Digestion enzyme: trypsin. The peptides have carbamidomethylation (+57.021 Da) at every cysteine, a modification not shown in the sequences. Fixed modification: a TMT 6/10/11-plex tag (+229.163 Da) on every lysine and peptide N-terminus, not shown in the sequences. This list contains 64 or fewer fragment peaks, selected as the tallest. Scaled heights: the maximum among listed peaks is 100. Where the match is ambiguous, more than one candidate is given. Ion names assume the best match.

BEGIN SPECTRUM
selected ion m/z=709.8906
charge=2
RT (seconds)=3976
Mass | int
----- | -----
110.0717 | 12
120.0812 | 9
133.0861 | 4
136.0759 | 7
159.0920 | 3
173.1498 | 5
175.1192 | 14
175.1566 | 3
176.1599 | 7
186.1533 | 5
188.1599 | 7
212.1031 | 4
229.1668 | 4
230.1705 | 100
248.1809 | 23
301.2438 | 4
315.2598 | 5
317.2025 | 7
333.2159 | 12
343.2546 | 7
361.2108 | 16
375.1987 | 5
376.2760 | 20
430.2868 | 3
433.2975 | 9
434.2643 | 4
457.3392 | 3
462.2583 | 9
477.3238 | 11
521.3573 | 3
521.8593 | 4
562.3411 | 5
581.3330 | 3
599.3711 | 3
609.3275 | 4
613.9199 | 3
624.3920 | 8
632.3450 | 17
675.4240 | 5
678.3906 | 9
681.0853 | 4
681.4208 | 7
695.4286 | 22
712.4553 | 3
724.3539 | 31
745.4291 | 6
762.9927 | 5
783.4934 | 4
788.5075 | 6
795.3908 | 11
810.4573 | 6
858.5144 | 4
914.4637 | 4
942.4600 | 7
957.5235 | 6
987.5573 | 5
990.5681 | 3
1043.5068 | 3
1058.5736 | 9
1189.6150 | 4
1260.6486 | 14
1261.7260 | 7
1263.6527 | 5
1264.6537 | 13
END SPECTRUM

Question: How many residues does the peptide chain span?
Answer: Number of residues: 8.

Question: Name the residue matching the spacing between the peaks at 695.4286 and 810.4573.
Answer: The gap equals 115.0287 and corresponds to aspartate (D), which has a residue mass of 115.0269.

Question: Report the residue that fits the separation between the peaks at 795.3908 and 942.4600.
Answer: The gap comes to 147.0692. The residue that fits is phenylalanine (F), residue mass 147.0684.

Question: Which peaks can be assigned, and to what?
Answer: y_1 +K 376.2760 | y_2 +T 477.3238 | y_3 +F 624.3920 | y_4 +A 695.4286 | y_5 +D 810.4573 | y_6 +F 957.5235 | y_7 +T 1058.5736 | b_1 +M 361.2108 | b_2 +T 462.2583 | b_3 +F 609.3275 | b_4 +D 724.3539 | b_5 +A 795.3908 | b_6 +F 942.4600 | b_7 +T 1043.5068 | a_1 333.2159 | a_2 434.2643 | a_3 581.3330 | a_6 914.4637 | F immonium 120.0812 | tag ion 230.1705

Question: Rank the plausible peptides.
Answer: MTFDAFTK [99%]
Another precursor seems to contribute: SLSDIIEGK (2+, m/z 710.43): b_2 430.2868 | y_2 433.2975 | y_3 562.3411 | b_4 632.3450 | y_4 675.4240 | b_5 745.4291 | y_5 788.5075 | b_6 858.5144 | b_7 987.5573 | y_7 990.5681